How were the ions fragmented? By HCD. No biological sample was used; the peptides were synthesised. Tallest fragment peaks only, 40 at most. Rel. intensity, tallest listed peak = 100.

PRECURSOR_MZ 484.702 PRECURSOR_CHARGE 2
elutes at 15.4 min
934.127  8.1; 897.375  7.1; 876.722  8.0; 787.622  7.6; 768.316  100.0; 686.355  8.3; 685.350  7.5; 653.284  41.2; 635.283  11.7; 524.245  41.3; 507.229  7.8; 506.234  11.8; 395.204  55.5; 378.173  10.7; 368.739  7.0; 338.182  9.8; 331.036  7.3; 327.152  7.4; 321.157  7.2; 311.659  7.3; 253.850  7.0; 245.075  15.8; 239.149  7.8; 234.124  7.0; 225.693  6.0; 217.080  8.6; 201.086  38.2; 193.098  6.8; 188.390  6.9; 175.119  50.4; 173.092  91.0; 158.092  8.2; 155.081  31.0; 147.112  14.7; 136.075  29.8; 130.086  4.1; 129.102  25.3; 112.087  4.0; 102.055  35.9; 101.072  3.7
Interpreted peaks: y6 at 768.316 | a2 at 173.092 | y3 at 395.204 | y1 at 175.119 | y4 at 524.245 | y5 at 653.284 | b2 at 201.086 | Imm-E at 102.055 | Imm-Y at 136.075 | int. ED at 245.075 | y4-H2O at 506.234 | y5-H2O at 635.283 | y3-NH3 at 378.173 | y2 at 338.182 | int. ED-CO at 217.080 | y1-NH3 at 158.092 | y5 2+ at 327.152 | y2-NH3 at 321.157 | Imm-R-NH3 at 112.087
Call: AEDEEGYR, very strong
Mods: none | Calculated monoisotopic mass: 967.3883 Da